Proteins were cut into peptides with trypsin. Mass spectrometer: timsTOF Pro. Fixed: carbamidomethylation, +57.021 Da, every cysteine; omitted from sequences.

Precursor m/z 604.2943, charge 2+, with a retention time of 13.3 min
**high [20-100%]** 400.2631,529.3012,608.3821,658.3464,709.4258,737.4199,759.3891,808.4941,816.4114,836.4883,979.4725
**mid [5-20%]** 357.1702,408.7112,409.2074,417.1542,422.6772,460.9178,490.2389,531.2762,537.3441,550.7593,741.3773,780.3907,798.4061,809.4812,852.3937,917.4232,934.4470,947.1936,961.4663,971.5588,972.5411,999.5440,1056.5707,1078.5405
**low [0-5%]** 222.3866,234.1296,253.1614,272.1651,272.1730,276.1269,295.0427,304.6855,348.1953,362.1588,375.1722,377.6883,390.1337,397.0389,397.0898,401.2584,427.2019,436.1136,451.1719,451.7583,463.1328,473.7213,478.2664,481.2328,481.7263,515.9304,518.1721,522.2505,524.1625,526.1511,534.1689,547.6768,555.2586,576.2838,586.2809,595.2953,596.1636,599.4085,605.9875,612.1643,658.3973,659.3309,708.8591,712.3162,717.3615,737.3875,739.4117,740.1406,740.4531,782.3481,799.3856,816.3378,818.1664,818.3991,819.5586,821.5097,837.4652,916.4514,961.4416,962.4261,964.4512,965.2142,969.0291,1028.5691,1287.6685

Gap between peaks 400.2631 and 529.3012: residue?
The gap comes to 129.0381. The residue that fits is glutamate (E), residue mass 129.0426.

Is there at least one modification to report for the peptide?
The answer is no.

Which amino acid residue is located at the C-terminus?
R, that is, arginine.

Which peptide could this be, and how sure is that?
EVYGTEEKPR (prob. 99%)

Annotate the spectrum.
272.1730 y2; 400.2631 y3; 408.7112 y7(2+); 417.1542 internal-GTEE; 481.2328 y8-H2O(2+); 481.7263 y8-NH3(2+); 490.2389 y8(2+); 529.3012 y4; 595.2953 parent-H2O(2+); 658.3464 y5; 741.3773 y6-H2O; 759.3891 y6; 798.4061 y7-H2O; 799.3856 y7-NH3; 816.4114 y7; 961.4663 y8-H2O; 979.4725 y8; 1078.5405 y9

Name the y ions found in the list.
y2, y3, y4, y5, y6, y7, y8 and y9.